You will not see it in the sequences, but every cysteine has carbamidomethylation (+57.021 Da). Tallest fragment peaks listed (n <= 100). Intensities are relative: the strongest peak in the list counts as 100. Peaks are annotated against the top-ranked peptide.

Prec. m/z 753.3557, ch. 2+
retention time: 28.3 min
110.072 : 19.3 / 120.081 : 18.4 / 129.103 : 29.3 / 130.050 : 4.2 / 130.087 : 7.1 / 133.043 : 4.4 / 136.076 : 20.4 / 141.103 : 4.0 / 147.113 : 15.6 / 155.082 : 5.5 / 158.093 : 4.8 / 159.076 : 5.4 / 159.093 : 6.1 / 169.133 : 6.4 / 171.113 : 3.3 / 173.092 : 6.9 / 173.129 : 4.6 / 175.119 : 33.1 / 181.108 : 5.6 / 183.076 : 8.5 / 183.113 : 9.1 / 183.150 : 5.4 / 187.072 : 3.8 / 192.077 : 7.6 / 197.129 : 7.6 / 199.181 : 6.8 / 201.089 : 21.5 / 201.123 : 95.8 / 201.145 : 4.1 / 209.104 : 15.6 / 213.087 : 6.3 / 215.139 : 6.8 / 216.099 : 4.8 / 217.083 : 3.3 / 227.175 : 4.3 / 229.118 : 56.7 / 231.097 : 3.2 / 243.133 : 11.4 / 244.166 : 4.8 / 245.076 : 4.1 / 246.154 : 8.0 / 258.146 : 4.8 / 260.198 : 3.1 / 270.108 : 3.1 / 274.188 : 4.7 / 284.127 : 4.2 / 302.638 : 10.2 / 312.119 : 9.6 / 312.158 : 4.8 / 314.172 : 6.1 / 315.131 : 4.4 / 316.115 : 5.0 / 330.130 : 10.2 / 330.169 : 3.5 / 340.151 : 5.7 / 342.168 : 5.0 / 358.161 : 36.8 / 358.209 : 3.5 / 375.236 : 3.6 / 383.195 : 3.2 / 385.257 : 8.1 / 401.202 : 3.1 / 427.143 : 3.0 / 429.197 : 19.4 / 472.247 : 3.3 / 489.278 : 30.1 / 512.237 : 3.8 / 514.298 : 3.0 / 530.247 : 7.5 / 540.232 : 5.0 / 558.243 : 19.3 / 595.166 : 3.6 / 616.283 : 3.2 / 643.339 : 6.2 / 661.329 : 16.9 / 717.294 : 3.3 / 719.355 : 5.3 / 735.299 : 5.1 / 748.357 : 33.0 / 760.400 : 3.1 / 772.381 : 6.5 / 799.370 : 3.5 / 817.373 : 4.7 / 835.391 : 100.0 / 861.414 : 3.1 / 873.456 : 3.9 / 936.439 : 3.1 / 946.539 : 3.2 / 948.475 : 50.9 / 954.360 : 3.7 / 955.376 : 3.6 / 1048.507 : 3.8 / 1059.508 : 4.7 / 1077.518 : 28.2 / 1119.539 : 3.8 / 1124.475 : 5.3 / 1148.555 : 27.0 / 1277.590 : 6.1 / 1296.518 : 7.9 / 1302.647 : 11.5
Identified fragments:
- y1+, 175.119
- y2+, 274.188
- y3+, 375.236
- y4+, 489.278
- y6+, 661.329
- y7+, 748.357
- y8+, 835.391
- y9+, 948.475
- y10+, 1077.518
- y11+, 1148.555
- y12+, 1277.590
- b2+, 229.118
- b3+, 358.161
- b4+, 429.197
- b5+, 558.243
- y1-NH3+, 158.093
- y3-NH3+, 358.209
- y4-NH3+, 472.247
- y8-H2O+, 817.373
- y10-H2O+, 1059.508
- b3-H2O+, 340.151
- b5-H2O+, 540.232
- a2+, 201.123
- a3+, 330.169
- a4+, 401.202
- a5+, 530.247
- int LE-CO, 215.139
- int NT, 216.099
- int LE, 243.133
- int EAE-H2O, 312.119
- int LEA, 314.172
- int EAE, 330.130
Candidate: DLEAEISSGDNTVR (99%)
PTMs: none
Error: -2.4 ppm
Share of listed intensity explained: 59%
Bonds covered: 11 of 13
Protein match: Protein XRP2 (EmuJ_001174400, A0A068XTY7)
Protein positions: 172-185
Measured neutral mass: 1504.697 Da
Stretches of unproven order: D1-L2, G9-D10

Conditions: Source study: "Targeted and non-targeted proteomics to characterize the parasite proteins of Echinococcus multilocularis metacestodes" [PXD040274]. The origin of the sample is Echinococcus multilocularis. Enzyme: trypsin. Fragmentation type: HCD.